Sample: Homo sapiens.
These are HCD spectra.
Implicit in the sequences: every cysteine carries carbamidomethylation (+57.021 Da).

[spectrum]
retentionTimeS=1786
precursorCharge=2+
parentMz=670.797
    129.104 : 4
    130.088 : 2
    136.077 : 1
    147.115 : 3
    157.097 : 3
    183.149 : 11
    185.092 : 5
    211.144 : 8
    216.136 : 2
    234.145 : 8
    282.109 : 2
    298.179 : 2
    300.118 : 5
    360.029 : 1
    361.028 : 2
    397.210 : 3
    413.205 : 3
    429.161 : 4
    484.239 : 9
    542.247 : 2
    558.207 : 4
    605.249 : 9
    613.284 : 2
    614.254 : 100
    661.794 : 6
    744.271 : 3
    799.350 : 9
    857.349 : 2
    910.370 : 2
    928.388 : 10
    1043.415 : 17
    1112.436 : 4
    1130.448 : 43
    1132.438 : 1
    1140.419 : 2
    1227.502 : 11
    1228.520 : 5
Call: LPSDEEGESYSK (99%)
Modified residues: none
Monoisotopic mass: 1339.5780 Da
Intensity explained: 94%
Backbone bonds with an ion: 10 of 11
Protein match: Proenkephalin-A (PENK, P01210)
Residues: 241-252
Species: Homo sapiens
Precursor neutral mass: 1339.579 Da
Annotation: 130.09: y1-NH3, 136.08: immonium Y, 147.12: y1, 157.10: int PS-CO, 183.15: a2, 185.09: int PS, 211.14: b2, 216.14: y2-H2O, 234.15: y2, 282.11: int PSD-H2O, 298.18: b3, 300.12: int PSD, 397.21: y3, 413.21: b4, 429.16: int PSDE, 484.24: y4, 542.25: b5, 558.21: int PSDEE, 605.25: y11-H2O²⁺, 613.28: y5, 614.25: y11²⁺, 661.79: parent-H2O²⁺, 799.35: y7, 857.35: b8, 910.37: y8-H2O, 928.39: y8, 1043.42: y9, 1112.44: y10-H2O, 1130.45: y10, 1227.50: y11